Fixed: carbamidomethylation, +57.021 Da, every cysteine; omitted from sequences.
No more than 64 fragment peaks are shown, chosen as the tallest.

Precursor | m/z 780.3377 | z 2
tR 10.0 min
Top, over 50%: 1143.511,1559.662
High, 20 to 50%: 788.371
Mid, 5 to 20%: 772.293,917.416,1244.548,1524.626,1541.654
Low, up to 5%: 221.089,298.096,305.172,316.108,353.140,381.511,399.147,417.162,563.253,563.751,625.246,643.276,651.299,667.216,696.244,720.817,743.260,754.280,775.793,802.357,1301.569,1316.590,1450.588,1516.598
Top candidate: EEGTPEEPEQEGTK
Certainty: 90%
Mass error: -1.7 ppm
Cleavages seen: 5 of 13
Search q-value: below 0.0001
Interpreted peaks: 1559.662 = precursor; 1143.511 = y10; 788.371 = y7; 772.293 = b7; 917.416 = y8; 1244.548 = y11; 417.162 = b4; 563.751 = y10-NH3^2; 399.147 = b4-H2O; 754.280 = b7-H2O; 625.246 = b6-H2O; 563.253 = y10-H2O^2; 651.299 = y12^2; 1301.569 = y12; 316.108 = b3; 298.096 = b3-H2O

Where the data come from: Sample origin: Periconia digitata. Recorded for this sample: strain: Y3 (CNCM I-4278); material: mycelium. The protease used was trypsin. Measurements were performed with timsTOF Pro as the instrument.